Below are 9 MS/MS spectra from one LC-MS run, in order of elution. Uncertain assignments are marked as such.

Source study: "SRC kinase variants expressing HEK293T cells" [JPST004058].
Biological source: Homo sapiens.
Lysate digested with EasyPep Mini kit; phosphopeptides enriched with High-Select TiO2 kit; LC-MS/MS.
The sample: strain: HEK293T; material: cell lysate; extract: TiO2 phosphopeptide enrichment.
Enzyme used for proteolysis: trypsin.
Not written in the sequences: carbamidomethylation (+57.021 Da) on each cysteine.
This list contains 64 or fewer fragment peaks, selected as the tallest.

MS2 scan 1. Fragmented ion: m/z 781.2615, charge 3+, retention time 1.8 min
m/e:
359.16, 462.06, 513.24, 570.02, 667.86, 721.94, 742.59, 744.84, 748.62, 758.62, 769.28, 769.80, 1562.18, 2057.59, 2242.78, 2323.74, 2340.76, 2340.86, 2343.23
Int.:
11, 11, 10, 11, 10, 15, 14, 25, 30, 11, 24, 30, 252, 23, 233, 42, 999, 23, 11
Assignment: unknown
Neutral mass: 2340.763 Da

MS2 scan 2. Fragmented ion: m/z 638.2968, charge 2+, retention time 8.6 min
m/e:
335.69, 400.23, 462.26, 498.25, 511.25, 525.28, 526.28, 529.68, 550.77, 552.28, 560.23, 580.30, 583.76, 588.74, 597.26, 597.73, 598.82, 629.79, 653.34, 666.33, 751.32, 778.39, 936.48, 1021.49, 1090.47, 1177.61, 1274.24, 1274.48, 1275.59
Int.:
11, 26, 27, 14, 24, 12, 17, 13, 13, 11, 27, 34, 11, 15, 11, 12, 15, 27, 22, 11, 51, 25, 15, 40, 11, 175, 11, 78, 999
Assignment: no confident match
Neutral mass: 1274.579 Da

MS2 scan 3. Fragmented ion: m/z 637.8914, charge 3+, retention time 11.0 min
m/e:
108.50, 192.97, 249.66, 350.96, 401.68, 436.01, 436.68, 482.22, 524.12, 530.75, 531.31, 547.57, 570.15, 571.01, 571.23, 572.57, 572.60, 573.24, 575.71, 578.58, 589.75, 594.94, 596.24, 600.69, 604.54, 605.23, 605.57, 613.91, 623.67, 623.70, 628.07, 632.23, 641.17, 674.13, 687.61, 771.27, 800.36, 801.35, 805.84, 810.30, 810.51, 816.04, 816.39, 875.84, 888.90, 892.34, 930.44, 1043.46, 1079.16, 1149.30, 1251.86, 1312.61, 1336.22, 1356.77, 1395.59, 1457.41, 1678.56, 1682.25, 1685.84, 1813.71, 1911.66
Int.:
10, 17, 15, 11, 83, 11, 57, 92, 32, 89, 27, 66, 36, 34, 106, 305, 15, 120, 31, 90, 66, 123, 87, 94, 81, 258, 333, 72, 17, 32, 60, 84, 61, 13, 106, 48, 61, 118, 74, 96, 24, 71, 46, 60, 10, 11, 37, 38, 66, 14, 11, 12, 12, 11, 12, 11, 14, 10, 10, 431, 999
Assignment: unknown
Neutral mass: 1910.652 Da

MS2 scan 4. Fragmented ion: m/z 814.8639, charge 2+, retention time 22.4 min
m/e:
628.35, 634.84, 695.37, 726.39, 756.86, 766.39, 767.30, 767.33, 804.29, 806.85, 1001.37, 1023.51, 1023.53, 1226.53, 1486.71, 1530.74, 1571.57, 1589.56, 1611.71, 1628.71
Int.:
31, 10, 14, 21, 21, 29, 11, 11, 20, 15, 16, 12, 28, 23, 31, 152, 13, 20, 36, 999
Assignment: no reliable match
Neutral mass: 1627.713 Da

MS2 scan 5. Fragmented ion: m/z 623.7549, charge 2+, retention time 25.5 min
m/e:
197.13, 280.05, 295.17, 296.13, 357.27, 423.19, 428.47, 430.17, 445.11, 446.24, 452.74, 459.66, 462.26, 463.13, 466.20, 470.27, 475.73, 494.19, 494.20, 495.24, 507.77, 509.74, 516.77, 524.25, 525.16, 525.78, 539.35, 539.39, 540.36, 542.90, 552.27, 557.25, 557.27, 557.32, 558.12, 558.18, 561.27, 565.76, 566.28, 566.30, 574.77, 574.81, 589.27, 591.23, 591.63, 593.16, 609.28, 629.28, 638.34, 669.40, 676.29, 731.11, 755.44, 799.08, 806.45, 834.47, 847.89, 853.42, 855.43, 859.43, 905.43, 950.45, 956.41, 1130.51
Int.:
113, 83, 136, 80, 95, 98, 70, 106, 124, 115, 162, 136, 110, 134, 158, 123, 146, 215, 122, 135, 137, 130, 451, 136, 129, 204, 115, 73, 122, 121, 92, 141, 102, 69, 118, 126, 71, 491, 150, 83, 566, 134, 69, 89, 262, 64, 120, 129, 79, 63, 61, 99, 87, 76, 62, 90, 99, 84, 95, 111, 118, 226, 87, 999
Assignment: unidentified
Neutral mass: 1245.495 Da

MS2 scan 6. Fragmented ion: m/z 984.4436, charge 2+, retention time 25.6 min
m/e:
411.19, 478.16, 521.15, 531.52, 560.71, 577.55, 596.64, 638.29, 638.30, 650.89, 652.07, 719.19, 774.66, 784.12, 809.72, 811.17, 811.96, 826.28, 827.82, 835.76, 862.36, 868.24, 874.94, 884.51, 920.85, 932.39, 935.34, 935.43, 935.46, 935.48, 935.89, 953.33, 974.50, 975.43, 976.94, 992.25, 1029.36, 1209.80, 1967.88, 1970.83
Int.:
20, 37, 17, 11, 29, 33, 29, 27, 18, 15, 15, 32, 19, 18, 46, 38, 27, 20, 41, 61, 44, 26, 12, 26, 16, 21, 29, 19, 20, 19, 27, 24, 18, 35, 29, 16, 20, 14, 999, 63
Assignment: none found
Neutral mass: 1966.873 Da

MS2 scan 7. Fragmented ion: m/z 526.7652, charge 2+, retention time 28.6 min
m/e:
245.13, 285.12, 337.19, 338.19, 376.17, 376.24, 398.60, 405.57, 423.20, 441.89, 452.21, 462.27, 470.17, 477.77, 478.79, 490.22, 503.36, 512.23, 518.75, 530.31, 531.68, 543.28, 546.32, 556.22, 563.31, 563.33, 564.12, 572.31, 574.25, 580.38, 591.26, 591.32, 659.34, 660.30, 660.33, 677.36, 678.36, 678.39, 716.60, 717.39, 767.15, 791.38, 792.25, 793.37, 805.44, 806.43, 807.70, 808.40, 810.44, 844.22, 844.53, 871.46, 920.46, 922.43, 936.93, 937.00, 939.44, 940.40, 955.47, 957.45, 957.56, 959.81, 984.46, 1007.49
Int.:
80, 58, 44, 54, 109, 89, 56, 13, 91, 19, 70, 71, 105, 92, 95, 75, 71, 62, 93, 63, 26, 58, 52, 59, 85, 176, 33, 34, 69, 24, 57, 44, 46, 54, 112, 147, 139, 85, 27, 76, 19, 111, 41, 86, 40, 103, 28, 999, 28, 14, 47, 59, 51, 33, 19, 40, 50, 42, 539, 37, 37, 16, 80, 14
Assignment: none found
Neutral mass: 1051.516 Da

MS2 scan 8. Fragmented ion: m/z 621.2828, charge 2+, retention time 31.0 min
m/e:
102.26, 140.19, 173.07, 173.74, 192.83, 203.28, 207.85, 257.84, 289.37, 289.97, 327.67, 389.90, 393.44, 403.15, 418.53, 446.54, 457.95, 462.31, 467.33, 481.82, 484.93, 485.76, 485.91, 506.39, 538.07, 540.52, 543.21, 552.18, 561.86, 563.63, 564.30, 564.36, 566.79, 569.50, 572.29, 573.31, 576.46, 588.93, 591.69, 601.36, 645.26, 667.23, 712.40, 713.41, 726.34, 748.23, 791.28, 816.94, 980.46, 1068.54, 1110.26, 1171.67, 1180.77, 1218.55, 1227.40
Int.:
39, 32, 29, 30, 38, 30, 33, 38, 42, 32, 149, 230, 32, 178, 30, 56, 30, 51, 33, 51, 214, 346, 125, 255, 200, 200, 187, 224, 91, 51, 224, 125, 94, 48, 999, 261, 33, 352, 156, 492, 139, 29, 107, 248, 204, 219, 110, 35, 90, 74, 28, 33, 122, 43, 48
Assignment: not identified
Neutral mass: 1240.551 Da

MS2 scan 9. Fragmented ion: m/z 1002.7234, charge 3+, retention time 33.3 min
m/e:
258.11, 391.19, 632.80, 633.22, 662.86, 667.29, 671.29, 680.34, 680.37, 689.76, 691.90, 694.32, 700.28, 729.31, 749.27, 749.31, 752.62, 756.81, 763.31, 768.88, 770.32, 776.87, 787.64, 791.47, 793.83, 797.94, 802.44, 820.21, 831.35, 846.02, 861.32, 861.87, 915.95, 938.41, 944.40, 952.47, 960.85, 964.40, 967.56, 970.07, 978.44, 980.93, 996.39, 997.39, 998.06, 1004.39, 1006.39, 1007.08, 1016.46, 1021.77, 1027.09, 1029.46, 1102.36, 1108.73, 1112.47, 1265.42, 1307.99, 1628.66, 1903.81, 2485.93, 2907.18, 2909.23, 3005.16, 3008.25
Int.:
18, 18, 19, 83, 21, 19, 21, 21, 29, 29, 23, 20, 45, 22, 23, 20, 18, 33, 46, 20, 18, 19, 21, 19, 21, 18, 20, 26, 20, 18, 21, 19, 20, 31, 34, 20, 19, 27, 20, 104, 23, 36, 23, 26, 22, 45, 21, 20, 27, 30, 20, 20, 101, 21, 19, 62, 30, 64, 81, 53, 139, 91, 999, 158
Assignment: no peptide assigned
Neutral mass: 3005.148 Da